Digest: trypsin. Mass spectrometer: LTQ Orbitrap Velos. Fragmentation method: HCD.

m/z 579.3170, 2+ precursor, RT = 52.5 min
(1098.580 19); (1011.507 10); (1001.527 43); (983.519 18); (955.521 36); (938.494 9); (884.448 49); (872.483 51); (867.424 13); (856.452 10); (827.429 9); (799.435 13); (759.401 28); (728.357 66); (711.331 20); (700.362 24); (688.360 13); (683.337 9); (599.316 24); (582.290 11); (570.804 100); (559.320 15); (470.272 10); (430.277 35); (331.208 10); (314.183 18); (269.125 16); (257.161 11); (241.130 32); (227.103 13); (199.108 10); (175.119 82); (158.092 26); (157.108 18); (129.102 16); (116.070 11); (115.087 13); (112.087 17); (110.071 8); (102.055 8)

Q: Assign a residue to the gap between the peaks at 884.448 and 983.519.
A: The peaks are 99.071 apart, matching valine (V) with residue mass 99.068.

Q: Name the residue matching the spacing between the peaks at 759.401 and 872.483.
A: It works out to 113.082, which fits leucine or isoleucine (L/I) (residue mass 113.084).

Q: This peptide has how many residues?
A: Peptide length = 10 residues.

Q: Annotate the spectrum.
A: 175.12 is y1+ +R, 331.21 is y3+ +GV, 430.28 is y4+ +V, 559.32 is y5+ +E, 688.36 is y6+ +E, 759.40 is y7+ +A, 872.48 is y8+ +L, 1001.53 is y9+ +E, 470.27 is b4+, 599.32 is b5+ +E, 728.36 is b6+ +E, 827.43 is b7+ +V, 884.45 is b8+ +G, 983.52 is b9+ +V, 157.11 is y1-H2O+, 158.09 is y1-NH3+, 257.16 is y2-NH3+, 314.18 is y3-NH3+, 269.13 is b2-NH3+, 582.29 is b5-NH3+, 711.33 is b6-NH3+, 867.42 is b8-NH3+, 700.36 is a6+, 799.44 is a7+, 856.45 is a8+, 955.52 is a9+, 570.80 is parent-NH3++, 102.06 is imm(E), 112.09 is imm(R-NH3)

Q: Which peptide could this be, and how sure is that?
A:
#1 RELAEEVGVR: secure, 99%

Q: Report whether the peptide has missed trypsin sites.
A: Yes, 1: after R1.

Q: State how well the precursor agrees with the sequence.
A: Expected m/z 579.3173; deviation -0.5 ppm.

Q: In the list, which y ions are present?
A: y1, y3, y4, y5, y6, y7, y8 and y9.